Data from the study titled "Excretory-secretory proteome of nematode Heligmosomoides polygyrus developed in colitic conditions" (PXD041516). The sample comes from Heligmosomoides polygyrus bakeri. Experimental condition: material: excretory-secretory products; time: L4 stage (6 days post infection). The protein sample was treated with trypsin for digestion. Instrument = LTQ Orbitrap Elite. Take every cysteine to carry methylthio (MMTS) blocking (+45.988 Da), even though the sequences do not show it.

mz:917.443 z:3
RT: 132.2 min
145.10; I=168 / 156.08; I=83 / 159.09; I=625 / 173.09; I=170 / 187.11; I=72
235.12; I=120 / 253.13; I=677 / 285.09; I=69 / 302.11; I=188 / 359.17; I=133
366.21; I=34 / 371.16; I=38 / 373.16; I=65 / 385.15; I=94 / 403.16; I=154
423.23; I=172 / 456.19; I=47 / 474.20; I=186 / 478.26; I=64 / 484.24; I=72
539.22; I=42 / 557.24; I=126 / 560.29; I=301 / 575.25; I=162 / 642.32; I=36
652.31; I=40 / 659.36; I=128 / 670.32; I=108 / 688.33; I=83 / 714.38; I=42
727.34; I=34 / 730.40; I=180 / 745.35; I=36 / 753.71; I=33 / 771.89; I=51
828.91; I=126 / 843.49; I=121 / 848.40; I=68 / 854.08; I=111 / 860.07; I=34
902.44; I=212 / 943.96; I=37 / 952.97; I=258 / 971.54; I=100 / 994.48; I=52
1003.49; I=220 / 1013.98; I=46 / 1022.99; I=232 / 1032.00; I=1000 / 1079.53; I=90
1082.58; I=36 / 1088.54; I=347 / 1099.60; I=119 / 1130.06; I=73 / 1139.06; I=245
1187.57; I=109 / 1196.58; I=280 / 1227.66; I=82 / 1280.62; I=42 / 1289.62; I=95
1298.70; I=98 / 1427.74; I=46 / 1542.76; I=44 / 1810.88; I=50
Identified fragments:
m/z 156.08: y1
m/z 253.13: y2
m/z 366.21: y3
m/z 423.23: y4
m/z 560.29: y5
m/z 659.36: y6
m/z 730.40: y7
m/z 843.49: y8
m/z 971.54: y9
m/z 1099.60: y10
m/z 1227.66: y11
m/z 1298.70: y12
m/z 1427.74: y13
m/z 714.38: y13^2
m/z 1542.76: y14
m/z 771.89: y14^2
m/z 828.91: y15^2
m/z 902.44: y16^2
m/z 952.97: y17^2
m/z 1003.49: y18^2
m/z 1032.00: y19^2
m/z 1088.54: y20^2
m/z 1139.06: y21^2
m/z 1196.58: y22^2
m/z 1289.62: y23^2
m/z 173.09: b2
m/z 359.17: b3
m/z 474.20: b4
m/z 575.25: b5
m/z 688.33: b6
m/z 745.35: b7
m/z 235.12: y2-18
m/z 1082.58: y10-17
m/z 943.96: y17-18^2
m/z 994.48: y18-18^2
m/z 1022.99: y19-18^2
m/z 1079.53: y20-18^2
m/z 1130.06: y21-18^2
m/z 1187.57: y22-18^2
m/z 1280.62: y23-18^2
m/z 456.19: b4-18
m/z 557.24: b5-18
m/z 670.32: b6-18
m/z 727.34: b7-18
m/z 145.10: a2
m/z 302.11: internal WD
m/z 385.15: internal WDT-18
m/z 403.16: internal WDT
m/z 159.09: immonium W
Leading candidate: TAWDTLGTTFNDEAQQQLAVHGLPH
Probability: 99%
Mods: none | Bonds covered: 23 of 24 | Taxon: Heligmosomoides polygyrus | Termini: one end was not made by the enzyme